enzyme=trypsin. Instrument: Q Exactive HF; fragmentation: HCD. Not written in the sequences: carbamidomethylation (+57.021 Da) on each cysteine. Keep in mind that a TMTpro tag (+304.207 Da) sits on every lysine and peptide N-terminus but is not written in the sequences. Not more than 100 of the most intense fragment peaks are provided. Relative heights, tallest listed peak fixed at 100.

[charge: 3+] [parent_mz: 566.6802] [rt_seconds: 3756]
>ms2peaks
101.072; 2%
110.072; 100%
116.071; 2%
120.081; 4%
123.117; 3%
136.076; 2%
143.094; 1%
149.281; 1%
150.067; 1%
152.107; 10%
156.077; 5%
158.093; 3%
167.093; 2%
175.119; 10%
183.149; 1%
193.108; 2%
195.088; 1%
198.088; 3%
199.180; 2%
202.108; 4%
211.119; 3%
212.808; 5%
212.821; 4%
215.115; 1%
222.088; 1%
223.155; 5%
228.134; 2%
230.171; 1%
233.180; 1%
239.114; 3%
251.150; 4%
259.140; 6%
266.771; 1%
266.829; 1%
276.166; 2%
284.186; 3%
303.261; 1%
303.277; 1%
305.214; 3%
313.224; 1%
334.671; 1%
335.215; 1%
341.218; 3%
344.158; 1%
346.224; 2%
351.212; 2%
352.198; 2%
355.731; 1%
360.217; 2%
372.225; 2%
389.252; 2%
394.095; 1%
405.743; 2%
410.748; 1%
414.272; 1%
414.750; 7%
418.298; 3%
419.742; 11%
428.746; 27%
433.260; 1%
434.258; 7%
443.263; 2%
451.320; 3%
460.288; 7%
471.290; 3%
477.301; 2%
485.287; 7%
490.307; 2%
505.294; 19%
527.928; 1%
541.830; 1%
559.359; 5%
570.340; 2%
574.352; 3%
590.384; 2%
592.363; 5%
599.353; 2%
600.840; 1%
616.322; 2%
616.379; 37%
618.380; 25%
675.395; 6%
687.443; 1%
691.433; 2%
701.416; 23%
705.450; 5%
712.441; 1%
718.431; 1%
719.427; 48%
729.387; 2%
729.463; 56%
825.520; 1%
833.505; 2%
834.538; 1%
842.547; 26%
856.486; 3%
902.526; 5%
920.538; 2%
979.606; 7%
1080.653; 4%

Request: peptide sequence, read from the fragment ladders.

Precursor m/z 566.6802 at 3+ works out to 1697.019 Da neutral mass.

From the C-terminus, the y series, with water plus one proton (19.018) as its origin:
y1 175.119: +156.101 = R
y2 276.166: +101.047 = T
y3 389.252: +113.086 = L/I
y4 460.288: +71.036 = A
y5 559.359: +99.071 = V
y6 616.379: +57.020 = G
y7 729.463: +113.084 = L/I
y8 842.547: +113.084 = L/I
y9 979.606: +137.059 = H
y10 1080.653: +101.047 = T
From the last y ion up to MH+: 617.37 = a gap, not read here

b ladder, starting at 1.007 for a proton, read from the N-terminus:
b1 434.258: +433.251 = E with the terminal +304.21
b2 505.294: +71.036 = A
b3 618.380: +113.086 = L/I
b4 719.427: +101.047 = T
b5 856.486: +137.059 = H

The matched sequence, EAITHLLGVALTR, has a theoretical mass of 1697.016 Da. The mass differences alone cannot distinguish L from I.

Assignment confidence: near certain, 99%
Peaks accounted for:
* 110.072 = immonium H
* 158.093 = y1-NH3
* 175.119 = y1
* 211.119 = internal-TH-CO
* 223.155 = internal-HL-CO
* 228.134 = internal-GVA
* 239.114 = internal-TH
* 251.150 = internal-HL
* 259.140 = y2-NH3
* 276.166 = y2
* 305.214 = tag ion
* 341.218 = internal-LGVA
* 352.198 = internal-ITH
* 372.225 = y3-NH3
* 389.252 = y3
* 419.742 = b5-H2O++
* 428.746 = b5++
* 434.258 = b1
* 443.263 = y4-NH3
* 460.288 = y4
* 477.301 = a2
* 485.287 = b6++
* 490.307 = y9++
* 505.294 = b2
* 541.830 = b7++
* 559.359 = y5
* 570.340 = b8++
* 590.384 = a3
* 599.353 = y6-NH3
* 616.379 = y6
* 618.380 = b3
* 691.433 = a4
* 701.416 = b4-H2O
* 712.441 = y7-NH3
* 719.427 = b4
* 729.463 = y7
* 825.520 = y8-NH3
* 842.547 = y8
* 856.486 = b5
* 979.606 = y9
* 1080.653 = y10